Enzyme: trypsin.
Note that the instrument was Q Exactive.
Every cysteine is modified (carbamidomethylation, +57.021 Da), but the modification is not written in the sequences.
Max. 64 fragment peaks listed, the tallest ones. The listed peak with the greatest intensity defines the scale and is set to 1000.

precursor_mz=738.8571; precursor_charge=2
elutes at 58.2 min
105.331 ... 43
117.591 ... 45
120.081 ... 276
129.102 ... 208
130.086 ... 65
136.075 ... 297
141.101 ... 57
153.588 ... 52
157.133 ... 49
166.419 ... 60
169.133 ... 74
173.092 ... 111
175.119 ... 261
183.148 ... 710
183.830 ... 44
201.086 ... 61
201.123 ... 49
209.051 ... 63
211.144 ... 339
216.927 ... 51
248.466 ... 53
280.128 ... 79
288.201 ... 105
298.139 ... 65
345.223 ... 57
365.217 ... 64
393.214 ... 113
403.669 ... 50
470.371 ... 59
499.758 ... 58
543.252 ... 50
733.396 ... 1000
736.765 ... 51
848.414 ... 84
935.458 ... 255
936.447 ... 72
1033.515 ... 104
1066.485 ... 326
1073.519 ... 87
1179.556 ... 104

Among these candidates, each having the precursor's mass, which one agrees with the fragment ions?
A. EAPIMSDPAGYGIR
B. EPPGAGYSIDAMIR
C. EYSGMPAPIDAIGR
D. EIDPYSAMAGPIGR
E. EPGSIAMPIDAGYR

A, i.e. EAPIMSDPAGYGIR.

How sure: 99%
Interpreted peaks:
- 136.075: Imm-Y
- 173.092: a2
- 175.119: y1
- 183.148: internal PI-CO
- 201.086: b2
- 211.144: internal PI
- 280.128: b3-H2O
- 288.201: y2
- 298.139: b3
- 345.223: y3
- 393.214: b4-H2O
- 733.396: y7
- 848.414: y8
- 935.458: y9
- 1066.485: y10
- 1179.556: y11